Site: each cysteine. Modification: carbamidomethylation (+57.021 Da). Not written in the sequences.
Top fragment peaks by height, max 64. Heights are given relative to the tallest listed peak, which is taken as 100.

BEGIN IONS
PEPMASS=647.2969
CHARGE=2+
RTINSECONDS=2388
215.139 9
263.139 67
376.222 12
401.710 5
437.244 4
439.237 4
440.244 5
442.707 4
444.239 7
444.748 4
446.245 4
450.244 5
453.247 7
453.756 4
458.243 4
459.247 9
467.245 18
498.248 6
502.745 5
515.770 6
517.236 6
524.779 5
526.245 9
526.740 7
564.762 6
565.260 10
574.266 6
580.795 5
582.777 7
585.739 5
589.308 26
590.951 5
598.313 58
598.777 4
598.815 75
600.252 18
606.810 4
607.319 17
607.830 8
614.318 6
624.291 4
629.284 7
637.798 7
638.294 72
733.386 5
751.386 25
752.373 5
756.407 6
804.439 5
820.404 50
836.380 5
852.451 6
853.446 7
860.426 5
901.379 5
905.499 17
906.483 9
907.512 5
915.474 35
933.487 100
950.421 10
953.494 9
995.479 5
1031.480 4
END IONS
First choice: ELTNRHS[Phospho]LPF (confidence 0.99)
Formula: C54H85N16O19P
Precursor error: -9.4 ppm
Explained intensity: 64%
Observed mass: 1292.579 Da
Peptide ends: one end was not made by the enzyme
Peak labels:
m/z 933.49: b_8-H3PO4+
m/z 598.82: precursor-H3PO4++ isotope
m/z 638.29: precursor-H2O++
m/z 263.14: y_2+
m/z 598.31: precursor-H3PO4++
m/z 820.40: b_7-H3PO4+
m/z 751.39: b_6+
m/z 467.25: b_8-H3PO4++
m/z 376.22: y_3+
m/z 950.42: y_7+
m/z 215.14: a_2+
m/z 526.25: y_8++
m/z 953.49: y_8-H3PO4+
m/z 582.78: y_9++
m/z 574.27: y_9-NH3++
m/z 614.32: b_5+
m/z 517.24: y_8-H2O++
m/z 564.76: b_9++
m/z 852.45: y_7-H3PO4+
m/z 515.77: b_9-H3PO4++
m/z 836.38: y_6+
m/z 733.39: b_6-H2O+
m/z 1031.48: b_8+

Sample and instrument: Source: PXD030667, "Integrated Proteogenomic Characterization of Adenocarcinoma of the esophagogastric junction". Origin (species): Homo sapiens. Peptides were generated by digestion with trypsin. Instrument = autoflex.